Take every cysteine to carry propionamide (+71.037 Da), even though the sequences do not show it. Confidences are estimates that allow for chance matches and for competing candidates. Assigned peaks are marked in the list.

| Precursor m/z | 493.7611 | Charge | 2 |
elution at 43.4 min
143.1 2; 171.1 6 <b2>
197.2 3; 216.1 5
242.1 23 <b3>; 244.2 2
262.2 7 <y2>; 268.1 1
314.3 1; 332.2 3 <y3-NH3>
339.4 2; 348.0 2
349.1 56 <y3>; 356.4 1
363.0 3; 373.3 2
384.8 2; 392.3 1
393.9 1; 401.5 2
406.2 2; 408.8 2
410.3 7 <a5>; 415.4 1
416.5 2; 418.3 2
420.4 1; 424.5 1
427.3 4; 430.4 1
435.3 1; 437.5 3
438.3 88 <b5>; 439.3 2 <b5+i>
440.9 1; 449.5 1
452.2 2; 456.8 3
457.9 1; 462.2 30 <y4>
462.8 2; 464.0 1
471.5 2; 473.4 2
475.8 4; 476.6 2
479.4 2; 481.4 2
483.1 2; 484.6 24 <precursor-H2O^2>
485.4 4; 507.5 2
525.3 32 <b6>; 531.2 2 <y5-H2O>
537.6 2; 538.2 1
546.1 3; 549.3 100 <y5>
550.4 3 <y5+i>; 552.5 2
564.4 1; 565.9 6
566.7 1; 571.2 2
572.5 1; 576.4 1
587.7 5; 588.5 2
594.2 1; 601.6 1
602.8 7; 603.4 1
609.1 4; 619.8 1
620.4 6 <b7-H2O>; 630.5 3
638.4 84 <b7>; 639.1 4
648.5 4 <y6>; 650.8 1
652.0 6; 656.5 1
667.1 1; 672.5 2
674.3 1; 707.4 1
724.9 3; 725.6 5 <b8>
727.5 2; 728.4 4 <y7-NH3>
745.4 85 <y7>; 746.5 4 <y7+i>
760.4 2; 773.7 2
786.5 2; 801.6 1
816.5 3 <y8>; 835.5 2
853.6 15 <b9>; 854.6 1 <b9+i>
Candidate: GLAPVSLSQD
P(correct): 0.99
PTMs: none | Molecular formula: C42H71N11O16 | Precursor error: -0.4 ppm | Bonds covered: 8 of 9 | Neutral mass: 985.508 Da

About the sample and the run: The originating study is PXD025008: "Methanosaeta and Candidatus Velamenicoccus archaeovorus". Sample details: run type: fraction series; organism: Methanosaeta and Candidatus Velamenicoccus archaeovorus (enrichment culture); material: cells; medium: methanogenic medium with limonene as carbon source; extract: 10 000 S pellet (10kS cells); fraction: gel slice 10. The proteins were cleaved with trypsin. Spectra from LTQ Orbitrap Velos, fragmentation method CID. The fragment scans are low resolution (about ±0.5 m/z).